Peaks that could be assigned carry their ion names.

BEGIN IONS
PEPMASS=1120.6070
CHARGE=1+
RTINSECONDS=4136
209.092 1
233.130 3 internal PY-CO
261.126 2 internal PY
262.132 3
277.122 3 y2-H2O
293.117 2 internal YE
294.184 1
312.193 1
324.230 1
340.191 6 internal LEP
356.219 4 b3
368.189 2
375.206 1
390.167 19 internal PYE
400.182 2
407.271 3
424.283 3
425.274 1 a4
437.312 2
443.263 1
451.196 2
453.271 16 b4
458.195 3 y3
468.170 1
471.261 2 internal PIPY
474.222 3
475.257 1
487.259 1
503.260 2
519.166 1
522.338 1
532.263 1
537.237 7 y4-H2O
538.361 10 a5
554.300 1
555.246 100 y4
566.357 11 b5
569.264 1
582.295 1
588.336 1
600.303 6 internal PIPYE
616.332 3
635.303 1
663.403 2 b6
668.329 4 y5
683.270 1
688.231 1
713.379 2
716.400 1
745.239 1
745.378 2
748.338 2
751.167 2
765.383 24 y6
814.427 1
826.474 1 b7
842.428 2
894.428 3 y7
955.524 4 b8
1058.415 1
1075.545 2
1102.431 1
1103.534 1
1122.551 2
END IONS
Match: LLEPIPYEF, 99%
Chemical formula: C56H81N9O15 | Share of listed intensity explained: 78% | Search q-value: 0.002 | Source protein: Large ribosomal subunit protein eL21 (RPL21, P46778) | Location: 150-158 | Taxon: Homo sapiens | Measured neutral mass: 1119.600 Da

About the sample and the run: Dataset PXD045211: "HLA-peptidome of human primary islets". The sample is from Homo sapiens. Recorded for this sample: material: pancreatic islets; clinical group: non-diabetic donor; treatment: none (untreated); extract: HLA class I-bound peptides (W6/32 immunoprecipitation). Take into account that no protease digestion was applied to these peptides. For these measurements the instrument was timsTOF SCP.